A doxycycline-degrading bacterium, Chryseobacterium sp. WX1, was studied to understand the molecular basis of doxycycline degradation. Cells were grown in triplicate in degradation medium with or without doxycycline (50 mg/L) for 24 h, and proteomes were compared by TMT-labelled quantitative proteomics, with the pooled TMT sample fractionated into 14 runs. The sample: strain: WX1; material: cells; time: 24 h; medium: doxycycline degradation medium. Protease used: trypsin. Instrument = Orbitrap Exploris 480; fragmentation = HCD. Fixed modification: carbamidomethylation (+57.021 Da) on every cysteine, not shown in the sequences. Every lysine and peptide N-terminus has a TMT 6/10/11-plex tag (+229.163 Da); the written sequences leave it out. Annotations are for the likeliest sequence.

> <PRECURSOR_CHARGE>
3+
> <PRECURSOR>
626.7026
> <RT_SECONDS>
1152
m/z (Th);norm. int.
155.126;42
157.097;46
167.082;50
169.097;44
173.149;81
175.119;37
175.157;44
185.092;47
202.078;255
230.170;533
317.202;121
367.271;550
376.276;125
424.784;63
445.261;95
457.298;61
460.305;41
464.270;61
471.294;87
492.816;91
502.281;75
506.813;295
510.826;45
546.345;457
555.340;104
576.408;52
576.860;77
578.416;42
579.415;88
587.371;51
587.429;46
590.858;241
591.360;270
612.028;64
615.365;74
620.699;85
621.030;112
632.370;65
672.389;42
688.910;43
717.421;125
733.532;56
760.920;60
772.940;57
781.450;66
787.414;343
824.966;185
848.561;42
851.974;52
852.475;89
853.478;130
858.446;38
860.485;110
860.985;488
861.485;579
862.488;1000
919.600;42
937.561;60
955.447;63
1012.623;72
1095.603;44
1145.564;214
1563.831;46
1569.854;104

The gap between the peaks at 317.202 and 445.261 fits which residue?
It works out to 128.059, which fits glutamine (Q) (residue mass 128.059).

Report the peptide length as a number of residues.
Peptide length = 12 residues.

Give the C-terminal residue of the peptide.
Lysine [K].

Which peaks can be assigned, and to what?
y1+ at 376.276, y2+ at 733.532, y2++ at 367.271, y3+ at 848.561, y3++ at 424.784, y4+ at 919.600, y4++ at 460.305, y5++ at 510.826, y6++ at 546.345, y8++ at 632.370, y9++ at 688.910, y10++ at 717.421, y11++ at 781.450, b1+ at 317.202, b2+ at 445.261, b3+ at 502.281, b4+ at 615.365, b5+ at 672.389, b6+ at 787.414, b7+ at 858.446, b10+ at 1145.564, y11-NH3++ at 772.940, a4+ at 587.371, precursor-H2O+++ at 620.699, precursor-NH3+++ at 621.030, cleaved tag at 230.170

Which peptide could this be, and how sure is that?
SQGLGDATADKK
Reliability: 99%

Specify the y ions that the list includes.
y1, y2, y3, y4, y5, y6, y8, y9, y10 and y11.

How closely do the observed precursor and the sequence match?
Since the calculated m/z is 626.7015, the error works out to +1.8 ppm.

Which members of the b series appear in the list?
b1, b2, b3, b4, b5, b6, b7 and b10.

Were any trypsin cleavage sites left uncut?
Yes, 1; the enzyme did not cut after K11.